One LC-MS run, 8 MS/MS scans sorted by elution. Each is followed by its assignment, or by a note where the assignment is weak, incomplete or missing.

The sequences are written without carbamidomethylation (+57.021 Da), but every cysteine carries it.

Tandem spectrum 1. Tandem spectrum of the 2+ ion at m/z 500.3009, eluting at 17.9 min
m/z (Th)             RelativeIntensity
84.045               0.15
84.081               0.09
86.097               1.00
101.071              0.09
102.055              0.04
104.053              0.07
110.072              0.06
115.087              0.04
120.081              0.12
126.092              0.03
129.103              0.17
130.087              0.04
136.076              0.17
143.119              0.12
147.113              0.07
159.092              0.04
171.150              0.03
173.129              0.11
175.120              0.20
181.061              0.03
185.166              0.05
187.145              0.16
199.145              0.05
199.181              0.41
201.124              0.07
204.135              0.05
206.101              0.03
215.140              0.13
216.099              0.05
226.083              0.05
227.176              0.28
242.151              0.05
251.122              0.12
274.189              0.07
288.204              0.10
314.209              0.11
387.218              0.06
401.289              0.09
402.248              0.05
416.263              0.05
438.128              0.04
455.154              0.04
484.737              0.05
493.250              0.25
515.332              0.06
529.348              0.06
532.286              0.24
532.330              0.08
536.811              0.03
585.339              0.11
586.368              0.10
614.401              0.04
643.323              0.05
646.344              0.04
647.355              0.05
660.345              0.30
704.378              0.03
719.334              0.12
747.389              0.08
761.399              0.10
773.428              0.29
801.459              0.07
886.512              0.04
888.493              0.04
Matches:
  ILIQGNVSR [fairly confident]
Identified fragments:
84.045	imm(Q-NH3)
86.097	imm(L/I)
101.071	imm(Q)
175.120	y1
199.181	a2
227.176	b2
242.151	internal-IQ
387.218	y7++
532.286	y5
643.323	y6-NH3
660.345	y6
773.428	y7
886.512	y8

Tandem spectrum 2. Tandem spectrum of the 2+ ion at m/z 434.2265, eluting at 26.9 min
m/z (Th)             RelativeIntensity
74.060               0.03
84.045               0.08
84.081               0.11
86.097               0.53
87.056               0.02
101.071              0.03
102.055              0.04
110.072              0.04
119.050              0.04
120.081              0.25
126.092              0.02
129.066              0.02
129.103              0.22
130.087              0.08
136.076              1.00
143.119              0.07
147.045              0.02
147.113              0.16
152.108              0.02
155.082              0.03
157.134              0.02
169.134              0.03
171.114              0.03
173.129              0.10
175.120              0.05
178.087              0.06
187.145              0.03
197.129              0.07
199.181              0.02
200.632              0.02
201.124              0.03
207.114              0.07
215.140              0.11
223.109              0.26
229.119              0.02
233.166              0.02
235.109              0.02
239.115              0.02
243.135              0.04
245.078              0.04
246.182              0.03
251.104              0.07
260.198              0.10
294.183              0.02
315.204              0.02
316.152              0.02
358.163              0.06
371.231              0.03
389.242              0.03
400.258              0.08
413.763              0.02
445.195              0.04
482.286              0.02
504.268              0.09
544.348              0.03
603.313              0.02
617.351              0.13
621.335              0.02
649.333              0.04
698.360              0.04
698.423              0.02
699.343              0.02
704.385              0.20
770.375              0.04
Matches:
  YSIDELK [fairly confident]
Identified fragments:
84.045	imm(E-H2O)
84.081	imm(K-NH3)
86.097	imm(L/I)
102.055	imm(E)
129.103	y1-H2O
130.087	y1-NH3
136.076	imm(Y)
147.113	y1
173.129	internal-SI-CO
201.124	internal-SI
215.140	internal-EL-CO
223.109	a2
229.119	internal-ID
243.135	internal-EL
245.078	internal-DE
251.104	b2
260.198	y2
316.152	internal-SID
358.163	internal-IDE
371.231	y3-H2O
389.242	y3
445.195	internal-SIDE
504.268	y4
617.351	y5
704.385	y6

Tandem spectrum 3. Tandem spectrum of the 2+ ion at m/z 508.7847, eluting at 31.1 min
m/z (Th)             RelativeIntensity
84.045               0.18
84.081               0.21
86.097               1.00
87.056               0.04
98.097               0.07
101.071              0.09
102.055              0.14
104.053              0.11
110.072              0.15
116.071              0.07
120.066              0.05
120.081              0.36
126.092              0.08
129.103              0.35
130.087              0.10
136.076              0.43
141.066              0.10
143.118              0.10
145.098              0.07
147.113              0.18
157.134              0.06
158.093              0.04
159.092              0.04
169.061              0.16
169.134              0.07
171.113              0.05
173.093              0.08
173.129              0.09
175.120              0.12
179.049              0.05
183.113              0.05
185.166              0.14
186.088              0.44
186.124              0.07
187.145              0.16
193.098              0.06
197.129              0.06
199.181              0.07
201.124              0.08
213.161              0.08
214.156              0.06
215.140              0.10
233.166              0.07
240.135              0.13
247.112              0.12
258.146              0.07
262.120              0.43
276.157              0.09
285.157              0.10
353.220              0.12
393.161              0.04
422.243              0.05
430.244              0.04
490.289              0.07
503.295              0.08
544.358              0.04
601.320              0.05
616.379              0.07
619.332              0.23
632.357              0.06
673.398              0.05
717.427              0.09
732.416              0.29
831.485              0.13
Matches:
  ANVLETIEK [fairly confident]
Identified fragments:
84.045	imm(E-H2O)
84.081	imm(K-NH3)
86.097	imm(L/I)
87.056	imm(N)
102.055	imm(E)
129.103	y1-H2O
130.087	y1-NH3
147.113	y1
158.093	a2
169.061	b2-NH3
186.088	b2
258.146	y2-H2O
276.157	y2
285.157	b3
490.289	y4
601.320	y5-H2O
619.332	y5
732.416	y6
831.485	y7

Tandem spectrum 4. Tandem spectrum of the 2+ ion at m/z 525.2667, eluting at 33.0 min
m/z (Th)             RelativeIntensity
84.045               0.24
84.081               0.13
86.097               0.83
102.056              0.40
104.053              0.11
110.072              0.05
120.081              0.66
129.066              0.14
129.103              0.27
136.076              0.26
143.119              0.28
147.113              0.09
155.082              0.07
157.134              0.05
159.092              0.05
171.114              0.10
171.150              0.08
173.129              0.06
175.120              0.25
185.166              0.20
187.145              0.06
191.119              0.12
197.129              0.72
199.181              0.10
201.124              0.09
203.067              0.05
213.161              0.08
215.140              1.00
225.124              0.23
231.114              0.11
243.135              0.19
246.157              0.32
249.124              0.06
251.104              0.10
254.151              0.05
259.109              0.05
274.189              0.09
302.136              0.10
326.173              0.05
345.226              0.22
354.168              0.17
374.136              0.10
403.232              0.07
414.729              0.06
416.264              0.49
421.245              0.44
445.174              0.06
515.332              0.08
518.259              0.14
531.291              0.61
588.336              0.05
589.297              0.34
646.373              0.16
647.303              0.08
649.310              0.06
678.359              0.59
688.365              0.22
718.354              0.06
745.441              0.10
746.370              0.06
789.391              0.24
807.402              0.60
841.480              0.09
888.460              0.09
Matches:
  EIEFDAVAR [confident]
Identified fragments:
84.045	imm(E-H2O)
86.097	imm(L/I)
102.056	a1
120.081	imm(F)
143.119	internal-AV-CO
171.114	internal-AV
175.120	y1
215.140	a2
225.124	b2-H2O
243.135	b2
246.157	y2
345.226	y3
354.168	b3-H2O
416.264	y4
531.291	y5
678.359	y6
789.391	y7-H2O
807.402	y7
Another precursor seems to contribute: SDVVMVIGAR (2+, m/z 523.79): b2 203.067, b3 302.136, y5 515.332, y6 646.373, y7 745.441

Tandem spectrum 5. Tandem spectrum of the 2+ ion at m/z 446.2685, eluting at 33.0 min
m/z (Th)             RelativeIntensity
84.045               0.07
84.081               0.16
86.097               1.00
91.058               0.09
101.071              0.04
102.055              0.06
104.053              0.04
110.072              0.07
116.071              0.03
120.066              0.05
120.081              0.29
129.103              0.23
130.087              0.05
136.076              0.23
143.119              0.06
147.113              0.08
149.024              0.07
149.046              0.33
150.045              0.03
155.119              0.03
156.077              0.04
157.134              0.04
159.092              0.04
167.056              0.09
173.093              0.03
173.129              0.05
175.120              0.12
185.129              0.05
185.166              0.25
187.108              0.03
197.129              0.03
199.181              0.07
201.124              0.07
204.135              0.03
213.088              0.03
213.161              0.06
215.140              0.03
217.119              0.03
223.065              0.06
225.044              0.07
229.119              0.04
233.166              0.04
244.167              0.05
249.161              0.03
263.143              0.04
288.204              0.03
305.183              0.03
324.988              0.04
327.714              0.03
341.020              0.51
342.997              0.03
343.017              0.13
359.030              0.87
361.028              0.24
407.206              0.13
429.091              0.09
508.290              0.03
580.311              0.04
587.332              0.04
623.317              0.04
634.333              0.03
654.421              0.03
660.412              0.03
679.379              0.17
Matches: unidentified

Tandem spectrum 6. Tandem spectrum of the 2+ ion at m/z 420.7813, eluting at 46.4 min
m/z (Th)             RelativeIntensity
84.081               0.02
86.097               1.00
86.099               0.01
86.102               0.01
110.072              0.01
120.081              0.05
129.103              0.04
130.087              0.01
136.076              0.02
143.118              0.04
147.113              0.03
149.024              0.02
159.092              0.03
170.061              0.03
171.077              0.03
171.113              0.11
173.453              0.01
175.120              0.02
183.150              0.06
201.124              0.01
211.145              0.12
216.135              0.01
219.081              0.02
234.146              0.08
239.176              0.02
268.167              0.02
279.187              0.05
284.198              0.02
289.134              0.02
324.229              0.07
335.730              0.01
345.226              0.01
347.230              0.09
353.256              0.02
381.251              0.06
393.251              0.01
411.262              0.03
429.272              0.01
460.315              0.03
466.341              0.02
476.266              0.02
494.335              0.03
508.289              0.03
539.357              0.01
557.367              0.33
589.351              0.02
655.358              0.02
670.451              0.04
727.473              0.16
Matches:
  IGLPLISK [fairly confident]
Identified fragments:
84.081	imm(K-NH3)
86.097	imm(L/I)
129.103	y1-H2O
130.087	y1-NH3
143.118	a2
147.113	y1
171.113	b2
183.150	internal-LP-CO
201.124	internal-IS
211.145	internal-LP
216.135	y2-H2O
234.146	y2
268.167	internal-GLP
279.187	y5++
284.198	b3
324.229	internal-LPL
335.730	y6++
347.230	y3
353.256	a4
381.251	b4
411.262	internal-PLIS
460.315	y4
466.341	a5
494.335	b5
539.357	y5-H2O
557.367	y5
670.451	y6
727.473	y7

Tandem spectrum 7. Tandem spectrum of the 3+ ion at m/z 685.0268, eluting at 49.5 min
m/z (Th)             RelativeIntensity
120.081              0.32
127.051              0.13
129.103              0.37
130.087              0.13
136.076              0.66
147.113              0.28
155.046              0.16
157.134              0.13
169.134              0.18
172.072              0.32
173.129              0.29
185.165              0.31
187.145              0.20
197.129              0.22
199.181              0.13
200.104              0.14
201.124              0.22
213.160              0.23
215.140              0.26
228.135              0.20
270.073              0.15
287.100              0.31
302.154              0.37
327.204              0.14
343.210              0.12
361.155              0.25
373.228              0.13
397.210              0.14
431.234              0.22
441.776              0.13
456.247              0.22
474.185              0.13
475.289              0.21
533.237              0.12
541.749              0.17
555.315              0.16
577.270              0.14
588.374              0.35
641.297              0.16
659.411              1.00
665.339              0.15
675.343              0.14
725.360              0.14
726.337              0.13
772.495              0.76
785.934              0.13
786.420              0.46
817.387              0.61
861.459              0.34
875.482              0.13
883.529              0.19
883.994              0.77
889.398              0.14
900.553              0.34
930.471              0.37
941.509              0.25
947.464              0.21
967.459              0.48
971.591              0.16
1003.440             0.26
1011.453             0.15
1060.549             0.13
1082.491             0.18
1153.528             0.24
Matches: no confident match

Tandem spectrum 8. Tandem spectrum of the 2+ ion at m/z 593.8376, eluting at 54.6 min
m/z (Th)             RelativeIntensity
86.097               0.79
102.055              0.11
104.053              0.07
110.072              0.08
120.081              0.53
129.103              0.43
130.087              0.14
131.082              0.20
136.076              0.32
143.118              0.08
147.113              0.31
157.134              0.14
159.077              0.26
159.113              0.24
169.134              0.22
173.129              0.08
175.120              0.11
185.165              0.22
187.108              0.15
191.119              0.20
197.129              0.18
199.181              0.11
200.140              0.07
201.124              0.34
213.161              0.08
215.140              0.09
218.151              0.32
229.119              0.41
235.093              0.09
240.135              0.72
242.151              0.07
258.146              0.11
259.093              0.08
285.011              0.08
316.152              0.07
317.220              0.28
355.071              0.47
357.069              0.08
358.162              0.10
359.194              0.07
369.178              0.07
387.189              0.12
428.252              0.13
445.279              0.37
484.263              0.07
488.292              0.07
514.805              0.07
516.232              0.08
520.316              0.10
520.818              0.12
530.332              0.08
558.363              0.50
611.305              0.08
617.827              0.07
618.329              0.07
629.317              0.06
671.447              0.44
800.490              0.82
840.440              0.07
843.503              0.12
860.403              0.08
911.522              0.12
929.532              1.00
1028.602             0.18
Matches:
  GTDLEALVAIGK [tentative]
  GTDLELAVAIGK [doubtful]
  EKEIQVAIEK [doubtful]
Identified fragments (best match):
86.097	imm(L/I)
102.055	imm(E)
129.103	y1-H2O
130.087	y1-NH3
131.082	a2
147.113	y1
159.077	b2
187.108	y2-NH3
242.151	internal-AIG
317.220	y3
358.162	internal-DLE
359.194	a4
369.178	b4-H2O
387.189	b4
514.805	y10++
516.232	b5
671.447	y7
800.490	y8
1028.602	y10

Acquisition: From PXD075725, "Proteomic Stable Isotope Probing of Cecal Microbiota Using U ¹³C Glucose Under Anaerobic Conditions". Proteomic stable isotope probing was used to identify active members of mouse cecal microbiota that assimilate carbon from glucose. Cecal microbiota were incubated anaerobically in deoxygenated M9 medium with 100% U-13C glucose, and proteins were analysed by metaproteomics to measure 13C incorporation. Conditions of this sample: organism: mouse cecal microbiota; treatment: 100% U-13C glucose labelling; medium: deoxygenated M9 medium with 0.3 g/L sodium thioglycolate; setting: anaerobic incubation. For digestion, trypsin was used. The fragmentation method was HCD, and the measurements were made on Orbitrap Fusion Lumos.